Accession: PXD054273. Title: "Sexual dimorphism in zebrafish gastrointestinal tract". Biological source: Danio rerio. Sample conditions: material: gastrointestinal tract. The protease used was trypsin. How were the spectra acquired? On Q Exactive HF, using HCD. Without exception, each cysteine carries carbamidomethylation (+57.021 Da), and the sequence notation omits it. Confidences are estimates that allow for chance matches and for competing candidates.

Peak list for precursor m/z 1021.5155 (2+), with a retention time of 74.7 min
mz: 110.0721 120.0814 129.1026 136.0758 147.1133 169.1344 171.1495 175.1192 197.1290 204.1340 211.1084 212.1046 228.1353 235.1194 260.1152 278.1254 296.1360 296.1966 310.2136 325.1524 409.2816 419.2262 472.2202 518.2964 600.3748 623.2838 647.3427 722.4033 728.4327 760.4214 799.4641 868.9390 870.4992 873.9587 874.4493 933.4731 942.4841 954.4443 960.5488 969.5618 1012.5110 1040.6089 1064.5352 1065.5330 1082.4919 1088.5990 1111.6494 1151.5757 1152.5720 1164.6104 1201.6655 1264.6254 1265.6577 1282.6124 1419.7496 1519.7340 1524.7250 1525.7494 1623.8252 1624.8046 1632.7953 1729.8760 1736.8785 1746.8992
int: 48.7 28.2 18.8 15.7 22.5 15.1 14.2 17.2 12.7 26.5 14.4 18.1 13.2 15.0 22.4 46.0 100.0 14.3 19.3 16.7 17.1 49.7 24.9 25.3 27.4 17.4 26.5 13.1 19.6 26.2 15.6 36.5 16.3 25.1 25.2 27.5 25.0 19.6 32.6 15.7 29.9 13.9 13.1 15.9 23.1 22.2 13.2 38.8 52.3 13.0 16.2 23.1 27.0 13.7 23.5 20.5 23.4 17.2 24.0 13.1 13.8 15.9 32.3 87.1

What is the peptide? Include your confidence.
ASHPTESMLQSLLEVSQGK
How sure: 0.99

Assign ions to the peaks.
  110.0721 imm H
  129.1026 y1-H2O
  147.1133 y1
  204.1340 y2
  235.1194 internal HP
  278.1254 b3-H2O
  296.1360 b3
  419.2262 y4
  518.2964 y5
  623.2838 b6
  647.3427 y6
  760.4214 y7
  873.9587 y16++
  933.4731 y17-H2O++
  942.4841 y17++
  954.4443 b9
  960.5488 y9
  1012.5110 precursor-H2O++
  1082.4919 b10
  1088.5990 y10
  1201.6655 y11
  1282.6124 b12
  1419.7496 y13
  1524.7250 b14
  1623.8252 b15
  1632.7953 y15-NH3
  1729.8760 y16-NH3
  1746.8992 y16

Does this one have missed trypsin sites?
No.